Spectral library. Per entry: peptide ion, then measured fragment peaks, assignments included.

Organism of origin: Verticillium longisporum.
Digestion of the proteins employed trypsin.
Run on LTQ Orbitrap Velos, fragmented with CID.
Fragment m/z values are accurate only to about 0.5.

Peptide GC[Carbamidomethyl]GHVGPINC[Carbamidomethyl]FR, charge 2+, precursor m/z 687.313
	(235.21,2)
	(343.38,3)
	(355.45,1)
	(361.19,27)
	(362.27,3)
	(373.52,4)
	(384.38,5) <a4>
	(398.42,1)
	(412.28,9) <b4>
	(438.32,1)
	(470.33,8)
	(471.36,2)
	(476.38,4)
	(482.23,3) <y3>
	(483.33,15) <a5>
	(493.27,3) <b5-H2O>
	(510.41,2)
	(511.39,48) <b5>
	(527.29,1)
	(540.30,2) <a6>
	(545.26,1)
	(550.49,8)
	(561.38,2)
	(568.30,15) <b6>
	(569.63,1)
	(571.24,1)
	(572.68,1)
	(578.81,12) <y10²⁺>
	(579.52,3)
	(582.25,1)
	(582.94,2)
	(588.23,3)
	(596.38,7) <y4>
	(632.72,1)
	(633.84,1)
	(641.77,2)
	(645.40,1)
	(648.01,1)
	(656.33,6)
	(657.23,1)
	(658.58,3)
	(664.98,1)
	(668.72,2)
	(669.85,17)
	(672.81,1)
	(674.94,1)
	(678.25,31) <prec-H2O²⁺>
	(679.02,11)
	(700.59,1)
	(709.56,1)
	(717.52,5)
	(718.47,1)
	(767.30,1)
	(778.39,8) <b8>
	(784.38,3)
	(806.47,29) <y6>
	(820.65,2)
	(845.32,1)
	(846.39,2) <y7-NH3>
	(847.40,1) <y7-NH3 M+1>
	(861.94,1)
	(863.47,100) <y7>
	(864.53,6)
	(888.51,1)
	(892.38,1)
	(897.41,2)
	(903.51,11)
	(904.48,6)
	(915.35,1)
	(929.16,2)
	(962.48,27) <y8>
	(963.63,2) <y8 M+1>
	(1000.62,3)
	(1012.47,41)
	(1013.46,11)
	(1018.55,4)
	(1019.66,1)
	(1035.59,1)
	(1099.82,1)
	(1111.51,2)
	(1112.48,3)
	(1156.60,2) <y10>
	(1198.60,3)
	(1199.66,3)
Certainty: secure